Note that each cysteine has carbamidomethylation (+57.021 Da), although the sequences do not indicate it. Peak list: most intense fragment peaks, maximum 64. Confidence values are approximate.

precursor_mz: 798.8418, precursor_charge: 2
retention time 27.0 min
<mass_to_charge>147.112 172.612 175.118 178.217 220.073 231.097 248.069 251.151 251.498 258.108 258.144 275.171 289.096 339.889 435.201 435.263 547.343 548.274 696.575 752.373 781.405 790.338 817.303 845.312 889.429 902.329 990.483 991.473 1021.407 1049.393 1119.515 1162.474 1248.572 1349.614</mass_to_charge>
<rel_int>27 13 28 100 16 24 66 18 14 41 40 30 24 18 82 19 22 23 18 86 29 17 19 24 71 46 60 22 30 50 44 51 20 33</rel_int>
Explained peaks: 147.112 (y1), 220.073 (a2), 231.097 (internal-TE), 248.069 (b2), 258.144 (y2-NH3), 275.171 (y2), 289.096 (internal-CQ), 435.201 (y3), 752.373 (y6), 790.338 (precursor-NH3(2+)), 845.312 (b7), 889.429 (y7), 902.329 (b8), 990.483 (y8), 1021.407 (a9), 1049.393 (b9), 1119.515 (y9), 1162.474 (b10), 1248.572 (y10), 1349.614 (y11)
Call: SCTEETHGFICQK (confidence 99%)
Molecular formula: C65H101N19O24S2
Error: -1.1 ppm
Share of listed intensity explained: 69%
Backbone bonds with an ion: 11 of 12
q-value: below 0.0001
Neutral mass: 1595.669 Da
Residues whose order the peaks leave open: S1-C2

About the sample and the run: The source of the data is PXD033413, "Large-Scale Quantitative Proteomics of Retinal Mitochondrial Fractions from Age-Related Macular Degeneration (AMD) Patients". The sample under study is from Homo sapiens. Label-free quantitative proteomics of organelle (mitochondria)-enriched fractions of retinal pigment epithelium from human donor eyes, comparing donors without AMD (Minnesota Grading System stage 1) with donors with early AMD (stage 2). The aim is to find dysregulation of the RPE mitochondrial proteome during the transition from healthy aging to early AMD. Recorded for this sample: material: retinal pigment epithelium, organelle-enriched fraction; clinical group: early AMD (Minnesota Grading System stage 2). The proteins were cleaved with trypsin. The peptides were measured on Orbitrap Fusion Lumos.